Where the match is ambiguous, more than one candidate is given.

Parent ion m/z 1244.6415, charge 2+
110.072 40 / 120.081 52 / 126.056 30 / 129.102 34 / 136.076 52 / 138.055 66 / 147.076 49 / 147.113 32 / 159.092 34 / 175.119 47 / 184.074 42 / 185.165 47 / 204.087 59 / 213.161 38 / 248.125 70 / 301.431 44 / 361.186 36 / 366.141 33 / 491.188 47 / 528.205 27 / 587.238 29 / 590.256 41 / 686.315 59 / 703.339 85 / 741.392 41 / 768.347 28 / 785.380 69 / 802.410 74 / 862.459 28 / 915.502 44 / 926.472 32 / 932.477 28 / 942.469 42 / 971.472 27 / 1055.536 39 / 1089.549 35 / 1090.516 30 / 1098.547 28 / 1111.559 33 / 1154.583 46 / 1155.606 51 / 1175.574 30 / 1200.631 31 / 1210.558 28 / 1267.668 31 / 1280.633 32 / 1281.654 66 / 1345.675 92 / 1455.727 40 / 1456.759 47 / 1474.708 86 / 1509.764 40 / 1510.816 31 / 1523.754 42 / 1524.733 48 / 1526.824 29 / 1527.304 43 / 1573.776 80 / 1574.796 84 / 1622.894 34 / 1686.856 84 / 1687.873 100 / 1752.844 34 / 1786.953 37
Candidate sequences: {"VINDNFVIVEGLM(ox)STVHAITATQ": "99%"}
Monoisotopic mass: 2487.2679 Da
Backbone bonds with an ion: 11 of 22
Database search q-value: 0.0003
Protein: Glyceraldehyde-3-phosphate dehydrogenase (gapdh, Q5XJ10)
Position in protein: 161-183
Taxon: Danio rerio
Precursor neutral mass: 2487.268 Da
Residues the ladder does not order: V1-I2, N3-F6, M13-V16, H17-A21
Annotated peaks: imm. H 110.072; imm. F 120.081; y1 147.076; a2 185.165; b2 213.161; y2 248.125; internal-NFV 361.186; internal-NDNF 491.188; b6-NH3 686.315; b6 703.339; y7 741.392; b7-NH3 785.380; b7 802.410; b8 915.502; y11 1175.574; b11 1200.631; y13 1345.675; y14 1474.708; y15 1573.776; y16 1686.856; y16 iso1 1687.873

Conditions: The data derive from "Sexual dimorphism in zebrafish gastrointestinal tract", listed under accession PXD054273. The sample was taken from Danio rerio. Proteolysis was carried out with trypsin. Acquired on Q Exactive HF with HCD.